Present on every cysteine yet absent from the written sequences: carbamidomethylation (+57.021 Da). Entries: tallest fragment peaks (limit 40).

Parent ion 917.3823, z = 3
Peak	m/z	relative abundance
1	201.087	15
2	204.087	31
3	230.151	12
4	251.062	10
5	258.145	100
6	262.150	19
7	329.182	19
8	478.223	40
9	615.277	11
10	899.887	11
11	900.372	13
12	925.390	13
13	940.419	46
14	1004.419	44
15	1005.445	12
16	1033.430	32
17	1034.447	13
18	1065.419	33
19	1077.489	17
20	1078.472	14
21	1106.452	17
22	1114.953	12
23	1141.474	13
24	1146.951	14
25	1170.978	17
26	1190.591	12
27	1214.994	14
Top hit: SGIAEYSEDNAEDDLHGGM[Oxidation]QHSQ[Deamidated]SR - fairly high
Mods: oxidation on M19 and deamidation on Q23 | Theoretical neutral mass: 2749.1158 Da | Matched intensity: 63% | Bonds covered: 9 of 24 | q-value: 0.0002 | Protein match: Uncharacterized protein (DPMN_117771, A0A9D4JPL9) | Protein positions: 605-629 | Organism: Dreissena polymorpha | Precursor neutral mass: 2749.125 Da | Order not shown by the fragments: S1-I3, S7-L15, G17-Q20, S22-Q23, S24-R25
Peak labels: 201.09 = internal AE, 230.15 = a3, 258.15 = b3, 262.15 = y2, 329.18 = b4, 478.22 = y4, 615.28 = y5, 940.42 = y9-CH4SO, 1004.42 = y9, 1065.42 = y19²⁺, 1114.95 = y20-CH4SO²⁺, 1141.47 = y10, 1146.95 = y20²⁺

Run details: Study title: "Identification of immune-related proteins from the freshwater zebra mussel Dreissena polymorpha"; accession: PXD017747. The biological material was derived from Dreissena polymorpha. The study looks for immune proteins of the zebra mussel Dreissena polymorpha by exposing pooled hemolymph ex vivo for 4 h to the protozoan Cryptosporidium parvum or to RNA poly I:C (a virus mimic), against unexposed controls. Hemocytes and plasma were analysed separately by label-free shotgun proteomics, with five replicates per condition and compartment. Cleavage enzyme: trypsin. These spectra were measured on Q Exactive HF.